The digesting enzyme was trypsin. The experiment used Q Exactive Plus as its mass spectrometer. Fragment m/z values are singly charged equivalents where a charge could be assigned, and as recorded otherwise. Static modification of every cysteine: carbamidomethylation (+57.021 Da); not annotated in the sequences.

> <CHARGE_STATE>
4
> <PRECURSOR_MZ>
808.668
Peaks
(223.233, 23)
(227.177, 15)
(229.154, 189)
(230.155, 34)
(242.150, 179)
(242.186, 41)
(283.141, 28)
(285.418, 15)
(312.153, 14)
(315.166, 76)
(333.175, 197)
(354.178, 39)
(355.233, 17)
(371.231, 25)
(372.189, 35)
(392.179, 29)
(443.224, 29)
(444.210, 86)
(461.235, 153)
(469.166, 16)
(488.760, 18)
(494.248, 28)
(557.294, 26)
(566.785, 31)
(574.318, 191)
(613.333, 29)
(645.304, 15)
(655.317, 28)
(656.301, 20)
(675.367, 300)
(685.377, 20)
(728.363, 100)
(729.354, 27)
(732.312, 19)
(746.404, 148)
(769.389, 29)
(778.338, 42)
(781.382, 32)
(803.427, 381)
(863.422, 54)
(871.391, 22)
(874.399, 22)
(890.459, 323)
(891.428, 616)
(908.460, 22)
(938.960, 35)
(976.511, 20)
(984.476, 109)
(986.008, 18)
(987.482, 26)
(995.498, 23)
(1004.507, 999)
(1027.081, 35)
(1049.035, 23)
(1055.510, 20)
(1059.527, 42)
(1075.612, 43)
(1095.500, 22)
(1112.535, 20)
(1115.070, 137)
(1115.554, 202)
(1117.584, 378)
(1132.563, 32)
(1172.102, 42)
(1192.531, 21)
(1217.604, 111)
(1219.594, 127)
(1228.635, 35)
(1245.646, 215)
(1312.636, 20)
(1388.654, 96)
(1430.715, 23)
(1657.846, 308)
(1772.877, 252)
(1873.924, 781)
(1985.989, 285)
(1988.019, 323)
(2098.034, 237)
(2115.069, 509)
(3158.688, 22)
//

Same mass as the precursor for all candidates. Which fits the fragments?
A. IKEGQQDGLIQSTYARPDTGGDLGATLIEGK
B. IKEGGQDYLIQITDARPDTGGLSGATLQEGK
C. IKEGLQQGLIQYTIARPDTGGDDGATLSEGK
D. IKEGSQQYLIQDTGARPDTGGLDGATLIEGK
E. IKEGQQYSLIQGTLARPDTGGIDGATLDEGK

The answer is B, IKEGGQDYLIQITDARPDTGGLSGATLQEGK. Per candidate, the matched b and y ions number 4 for A, 21 for B, 3 for C, 4 for D and 5 for E.

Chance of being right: 99%
Fragment matches:
y3: 333.175
y4: 461.235
y5: 574.318
y6: 675.367
y7: 746.404
y8: 803.427
y9: 890.459
y15: 1430.715
y17: 1657.846
y18: 1772.877
y19: 1873.924
b2: 242.186
b3: 371.231
b6: 613.333
b7: 728.363
b8: 891.428
b9: 1004.507
b10: 1117.584
b11: 1245.646
b19: 2115.069
b21(2+): 1115.070
y3-18: 315.166
y4-18: 443.224
y4-17: 444.210
y5-17: 557.294
b8-17: 874.399
b9-17: 987.482
b9-17(2+): 494.248
b11-17: 1228.635
b19-17: 2098.034
b19-18(2+): 1049.035
a8: 863.422
a9: 976.511
int LI: 227.177
int IQ: 242.150
int LIQ: 355.233
int KEGG: 372.189
int DYL: 392.179